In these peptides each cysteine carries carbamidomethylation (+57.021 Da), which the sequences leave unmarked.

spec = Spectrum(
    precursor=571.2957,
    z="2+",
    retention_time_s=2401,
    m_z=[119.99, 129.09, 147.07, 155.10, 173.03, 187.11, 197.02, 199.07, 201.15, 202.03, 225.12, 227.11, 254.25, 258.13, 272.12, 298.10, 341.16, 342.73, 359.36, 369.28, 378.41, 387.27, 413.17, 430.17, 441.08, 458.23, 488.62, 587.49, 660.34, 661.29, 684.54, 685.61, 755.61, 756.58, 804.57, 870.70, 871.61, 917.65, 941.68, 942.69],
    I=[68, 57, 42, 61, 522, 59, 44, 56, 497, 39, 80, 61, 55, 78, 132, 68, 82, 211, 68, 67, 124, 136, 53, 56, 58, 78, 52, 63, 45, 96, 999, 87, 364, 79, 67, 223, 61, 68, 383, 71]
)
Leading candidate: AEADAPVELAR
Confidence in the match: confident
Modifications: none
Matched intensity: 78%
Bond coverage: 6 of 10
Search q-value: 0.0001
Interpreted peaks: 173.03 is a2, 201.15 is b2, 254.25 is b3-H2O, 272.12 is b3, 341.16 is y3-H2O, 342.73 is y6^2, 369.28 is b4-H2O, 378.41 is y7^2, 387.27 is b4, 458.23 is b5, 488.62 is y4, 587.49 is y5, 684.54 is y6, 685.61 is y6 M+1, 755.61 is y7, 756.58 is y7 M+1, 870.70 is y8, 871.61 is y8 M+1, 941.68 is y9, 942.69 is y9 M+1

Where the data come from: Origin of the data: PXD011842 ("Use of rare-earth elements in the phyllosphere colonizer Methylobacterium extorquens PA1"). organism=Methylorubrum extorquens PA1. Conditions of this sample: strain: PA1; material: bacterial cells. Digestion enzyme: trypsin. Precursors were fragmented using HCD; instrument: Orbitrap Fusion. MS2 resolution: low (0.5 m/z tolerance).